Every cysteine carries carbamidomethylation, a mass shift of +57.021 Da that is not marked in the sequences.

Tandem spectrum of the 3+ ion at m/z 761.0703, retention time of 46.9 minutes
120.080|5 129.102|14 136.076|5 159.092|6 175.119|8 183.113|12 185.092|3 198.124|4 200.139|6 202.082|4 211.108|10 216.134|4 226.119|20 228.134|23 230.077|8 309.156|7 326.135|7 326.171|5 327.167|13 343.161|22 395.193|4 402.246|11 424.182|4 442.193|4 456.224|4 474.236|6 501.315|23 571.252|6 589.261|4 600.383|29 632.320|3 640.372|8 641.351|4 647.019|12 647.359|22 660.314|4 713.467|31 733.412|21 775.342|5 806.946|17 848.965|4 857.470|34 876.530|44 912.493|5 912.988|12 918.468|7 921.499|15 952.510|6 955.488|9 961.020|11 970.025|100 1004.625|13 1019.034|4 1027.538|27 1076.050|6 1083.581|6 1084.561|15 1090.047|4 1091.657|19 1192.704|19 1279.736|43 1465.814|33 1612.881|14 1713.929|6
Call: INDPQTFWSTSKYLVVQVR (0.99)
Molecular formula: C105H161N27O30 | Matched intensity: 88% | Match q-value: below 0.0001 | Order not shown by the fragments: Q17-V18
Peak assignments:
175.119 y1
402.246 y3
501.315 y4
600.383 y5
713.467 y6
876.530 y7
1004.625 y8
1091.657 y9
1192.704 y10
1279.736 y11
640.372 y11²⁺
1465.814 y12
733.412 y12²⁺
1612.881 y13
806.946 y13²⁺
1713.929 y14
857.470 y14²⁺
921.499 y15²⁺
970.025 y16²⁺
647.019 y16³⁺
1027.538 y17²⁺
1084.561 y18²⁺
228.134 b2
343.161 b3
912.493 y15-H2O²⁺
912.988 y15-NH3²⁺
961.020 y16-H2O²⁺
1019.034 y17-NH3²⁺
1076.050 y18-NH3²⁺
211.108 b2-NH3
326.135 b3-NH3
200.139 a2
198.124 PQ-CO internal
202.082 ND-CO internal
216.134 SK internal
226.119 PQ internal
230.077 ND internal
309.156 PQT-H2O internal
327.167 PQT internal
442.193 DPQT internal
474.236 PQTF internal
660.314 PQTFW internal
120.080 Imm-F
136.076 Imm-Y
159.092 Imm-W
647.359 y16³⁺+i

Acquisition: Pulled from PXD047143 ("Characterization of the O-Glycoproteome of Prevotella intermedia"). Taxon: Prevotella intermedia ATCC 25611 = DSM 20706. Sample conditions: strain: ATCC 25611. The digest was prepared with trypsin. MS used: Orbitrap Fusion Lumos.